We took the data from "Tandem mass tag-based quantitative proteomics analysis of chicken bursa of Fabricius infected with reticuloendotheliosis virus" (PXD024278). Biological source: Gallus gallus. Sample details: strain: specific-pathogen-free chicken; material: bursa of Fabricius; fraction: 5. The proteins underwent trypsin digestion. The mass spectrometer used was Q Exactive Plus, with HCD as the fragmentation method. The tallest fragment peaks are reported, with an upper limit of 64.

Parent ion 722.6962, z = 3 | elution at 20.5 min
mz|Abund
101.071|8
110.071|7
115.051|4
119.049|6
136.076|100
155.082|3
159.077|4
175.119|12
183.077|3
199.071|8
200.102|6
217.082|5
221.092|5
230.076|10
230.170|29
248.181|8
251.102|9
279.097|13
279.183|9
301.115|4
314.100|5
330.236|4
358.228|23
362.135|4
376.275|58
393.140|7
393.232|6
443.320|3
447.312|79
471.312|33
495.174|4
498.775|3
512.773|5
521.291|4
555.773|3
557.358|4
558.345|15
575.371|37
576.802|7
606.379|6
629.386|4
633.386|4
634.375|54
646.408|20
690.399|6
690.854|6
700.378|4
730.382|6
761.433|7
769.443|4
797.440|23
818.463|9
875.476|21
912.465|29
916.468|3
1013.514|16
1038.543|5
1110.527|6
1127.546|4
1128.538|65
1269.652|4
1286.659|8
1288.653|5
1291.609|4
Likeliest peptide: [+229.1629]-QLYYDTDYGGDAQAK[+229.1629], probability 99%
Elemental formula: C91[13C]8H146N20[15N]2O32 | Intensity explained: 84% | Protein match: UTP3 small subunit processome component (UTP3, A0A3Q2U489) | Protein positions: 172-186 | Protein's organism: Gallus gallus | Order not fixed by the main ion series: none
Annotation:
101.071	imm. Q
115.051	int GG
136.076	imm. Y
199.071	int DT-18
200.102	int AQ
217.082	int DT
221.092	int YG
230.076	int GGD
230.170	cleaved tag
251.102	int YD-28
279.097	int YD
301.115	int GGDA
330.236	a1
358.228	b1
376.275	y1
393.140	int DYGG
443.320	a2
447.312	y2
471.312	b2
495.174	int YDTD
557.358	y3-18
558.345	y3-17
575.371	y3
606.379	a3
629.386	y4-17
634.375	b3
646.408	y4
761.433	y5
769.443	a4
797.440	b4
818.463	y6
875.476	y7
912.465	b5
1013.514	b6
1038.543	y8
1110.527	b7-18
1128.538	b7
1291.609	b8